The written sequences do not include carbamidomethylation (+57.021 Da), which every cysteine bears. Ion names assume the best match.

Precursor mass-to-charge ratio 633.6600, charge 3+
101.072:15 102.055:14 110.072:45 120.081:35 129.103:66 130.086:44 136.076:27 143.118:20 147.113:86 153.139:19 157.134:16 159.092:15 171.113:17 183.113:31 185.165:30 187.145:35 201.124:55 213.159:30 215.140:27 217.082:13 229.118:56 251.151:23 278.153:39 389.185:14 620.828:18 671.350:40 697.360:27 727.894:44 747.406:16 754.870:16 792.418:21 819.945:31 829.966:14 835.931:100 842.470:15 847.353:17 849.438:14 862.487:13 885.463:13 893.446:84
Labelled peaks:
y14^2+ 835.931
y1 147.113
y15^2+ 893.446
y1-H2O 129.103
b2 229.118
a2 201.124
imm. H 110.072
y12^2+ 727.894
y1-NH3 130.086
y11^2+ 671.350
y2 278.153
internal LT-CO 187.145
b12^2+ 697.360
internal LT 215.140
y13^2+ 792.418
y10^2+ 620.828
y6 747.406
imm. Q 101.072
y3-H2O 389.185
imm. E 102.055
internal SE 217.082
Rank 1: LDSELTARHELQVEMK
Probability correct: 99%
Competing matches: n/a
Calculated monoisotopic mass: 1897.9568 Da
Explained intensity: 68%
Backbone bonds with an ion: 10 of 15
Protein match: Protein diaphanous homolog 1 (DIAPH1, O60610)
Protein positions: 488-503
Observed mass: 1897.958 Da
Order not fixed by the main ion series: A7-E10, L11-Q12, V13-E14

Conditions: Taxon: Homo sapiens. Sample details: method: Q Exactive, LC-MS/MS. Proteolytic enzyme: trypsin. The spectra were recorded with HCD fragmentation.